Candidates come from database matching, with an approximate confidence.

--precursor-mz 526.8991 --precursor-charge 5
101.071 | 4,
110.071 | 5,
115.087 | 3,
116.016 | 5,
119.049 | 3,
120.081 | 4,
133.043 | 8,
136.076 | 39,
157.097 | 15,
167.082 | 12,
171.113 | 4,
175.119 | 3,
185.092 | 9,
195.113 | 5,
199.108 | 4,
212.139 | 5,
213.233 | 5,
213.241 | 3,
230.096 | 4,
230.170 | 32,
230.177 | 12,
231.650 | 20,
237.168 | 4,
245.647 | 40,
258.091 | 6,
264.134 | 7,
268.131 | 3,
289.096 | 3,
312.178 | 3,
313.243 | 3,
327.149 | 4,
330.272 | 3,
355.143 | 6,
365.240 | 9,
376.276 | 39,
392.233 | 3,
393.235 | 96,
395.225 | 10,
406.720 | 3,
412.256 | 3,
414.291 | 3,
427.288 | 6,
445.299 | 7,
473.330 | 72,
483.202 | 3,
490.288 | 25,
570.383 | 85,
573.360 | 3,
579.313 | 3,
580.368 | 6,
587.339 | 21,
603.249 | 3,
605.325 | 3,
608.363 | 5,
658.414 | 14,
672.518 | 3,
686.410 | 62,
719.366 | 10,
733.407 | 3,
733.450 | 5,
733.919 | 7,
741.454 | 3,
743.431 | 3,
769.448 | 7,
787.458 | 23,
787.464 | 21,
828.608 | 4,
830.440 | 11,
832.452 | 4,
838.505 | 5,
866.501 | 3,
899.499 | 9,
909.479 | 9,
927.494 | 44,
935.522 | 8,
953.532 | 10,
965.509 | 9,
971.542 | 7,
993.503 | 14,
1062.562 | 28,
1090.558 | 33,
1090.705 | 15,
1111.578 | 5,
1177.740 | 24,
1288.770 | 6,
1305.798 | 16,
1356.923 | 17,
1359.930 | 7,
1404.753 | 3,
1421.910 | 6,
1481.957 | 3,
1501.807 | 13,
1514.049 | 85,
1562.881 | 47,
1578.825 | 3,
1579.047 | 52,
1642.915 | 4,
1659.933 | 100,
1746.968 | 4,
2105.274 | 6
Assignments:
m/z 376.276: y1 +K[+229.1629]
m/z 473.330: y2 +P
m/z 237.168: y2(2+)
m/z 570.383: y3 +P
m/z 733.450: y4 +Y
m/z 1090.705: y5 +K[+229.1629]
m/z 1177.740: y6 +S
m/z 1305.798: y7 +Q
m/z 1562.881: y9 +PC[+57.0215]
m/z 1659.933: y10 +P
m/z 1746.968: y11 +S
m/z 393.235: b1 +[+229.1629]-Y
m/z 490.288: b2 +P
m/z 587.339: b3 +P
m/z 686.410: b4 +V
m/z 787.458: b5 +T
m/z 971.542: b7 +PS
m/z 580.368: y6-H2O(2+)
m/z 1288.770: y7-NH3
m/z 1642.915: y10-NH3
m/z 769.448: b5-H2O
m/z 866.501: b6-H2O
m/z 953.532: b7-H2O
m/z 365.240: a1
m/z 658.414: a4
m/z 157.097: PS-CO internal
m/z 167.082: PS-H2O internal
m/z 171.113: TP-CO internal
m/z 185.092: PS internal
m/z 195.113: PP internal
m/z 199.108: TP internal
m/z 230.096: PC[+57.0215]-CO internal
m/z 258.091: PC[+57.0215] internal
m/z 289.096: C[+57.0215]Q internal
m/z 355.143: PPC[+57.0215] internal
m/z 427.288: SK[+229.1629]-H2O internal
m/z 445.299: SK[+229.1629] internal
m/z 483.202: PPC[+57.0215]Q internal
m/z 573.360: QSK[+229.1629] internal
m/z 579.313: PPVTPS internal
m/z 608.363: SK[+229.1629]Y internal
m/z 830.440: PC[+57.0215]QSK[+229.1629] internal
m/z 927.494: PPC[+57.0215]QSK[+229.1629] internal
m/z 993.503: PC[+57.0215]QSK[+229.1629]Y internal
m/z 101.071: Imm-Q
m/z 133.043: Imm-C(cam)
m/z 136.076: Imm-Y
m/z 230.170: intact tag
Call: [+229.1629]-YPPVTPSPPC[+57.0215]QSK[+229.1629]YPPK[+229.1629] - high
Calculated monoisotopic mass: 2629.4547 Da
Bond coverage: 15 of 16
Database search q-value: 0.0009
Protein: Small proline-rich protein 2A (SPRR2A, P35326)
Order not fixed by the main ion series: P9-C10

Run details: organism=Homo sapiens. Pilot study mapping proteome and phosphoproteome changes in Barrett's esophagus lesions versus paired adjacent normal squamous tissue and biopsies from non-Barrett's patients. Two cohorts of ten biopsies each (discovery, deeply fractionated; validation, shallow) were TMT-multiplexed, with phosphopeptide enrichment. The sample: material: esophageal biopsy; multiplexed: Barrett's esophagus, paired adjacent normal and non-Barrett's control biopsies. Protein digestion was performed with trypsin. Recorded on Q Exactive HF-X. Multiply charged fragments may be listed at their singly charged m/z, since the data were charge-deconvoluted.